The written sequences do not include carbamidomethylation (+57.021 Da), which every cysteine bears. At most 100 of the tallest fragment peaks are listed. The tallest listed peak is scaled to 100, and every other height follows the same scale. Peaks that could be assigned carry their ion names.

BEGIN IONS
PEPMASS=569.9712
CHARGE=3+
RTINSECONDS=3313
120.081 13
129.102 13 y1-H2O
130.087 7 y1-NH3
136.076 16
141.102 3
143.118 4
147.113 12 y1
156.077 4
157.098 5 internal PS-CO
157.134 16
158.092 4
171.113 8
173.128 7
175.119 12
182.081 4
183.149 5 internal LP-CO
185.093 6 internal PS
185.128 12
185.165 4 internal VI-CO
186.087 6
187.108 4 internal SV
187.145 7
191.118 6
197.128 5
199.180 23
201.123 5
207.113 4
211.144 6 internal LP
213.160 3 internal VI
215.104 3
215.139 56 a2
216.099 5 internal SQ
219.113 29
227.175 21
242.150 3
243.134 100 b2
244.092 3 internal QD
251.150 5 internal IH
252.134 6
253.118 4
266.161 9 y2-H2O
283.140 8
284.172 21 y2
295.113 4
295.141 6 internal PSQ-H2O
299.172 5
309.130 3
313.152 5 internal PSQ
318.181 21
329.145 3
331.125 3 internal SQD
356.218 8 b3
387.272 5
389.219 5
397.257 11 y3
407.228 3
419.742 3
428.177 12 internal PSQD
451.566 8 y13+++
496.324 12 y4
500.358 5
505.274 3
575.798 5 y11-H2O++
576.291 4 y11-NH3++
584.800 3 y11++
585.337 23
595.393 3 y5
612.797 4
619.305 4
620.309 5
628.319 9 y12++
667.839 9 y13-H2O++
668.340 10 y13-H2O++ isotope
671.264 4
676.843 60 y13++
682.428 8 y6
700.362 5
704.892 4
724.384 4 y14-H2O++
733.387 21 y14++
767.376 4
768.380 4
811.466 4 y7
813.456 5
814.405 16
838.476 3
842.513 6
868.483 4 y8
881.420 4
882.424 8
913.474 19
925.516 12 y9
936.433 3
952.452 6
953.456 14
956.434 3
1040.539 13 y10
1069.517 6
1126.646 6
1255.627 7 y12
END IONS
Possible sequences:
1. IELPSQDGGESVVIHK: confident
Modifications: none; Elemental formula: C74H122N20O26; Monoisotopic mass: 1706.8839 Da; Explained intensity: 53%; Backbone bonds with an ion: 14 of 15; Source protein: PX domain-containing protein (GL50803_0016596, A8B341); Protein positions: 499-514; Neutral mass: 1706.892 Da

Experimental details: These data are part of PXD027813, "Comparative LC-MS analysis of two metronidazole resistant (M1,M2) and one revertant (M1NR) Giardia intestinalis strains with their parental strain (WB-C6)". The biological source of the sample is Giardia lamblia ATCC 50803. Conditions of this sample: material: trophozoite cells; medium: TYI-S-33; strain: WB-C6; genotype: parental, metronidazole sensitive. enzyme=trypsin. Spectra were acquired by HCD fragmentation; the instrument was Q Exactive Plus.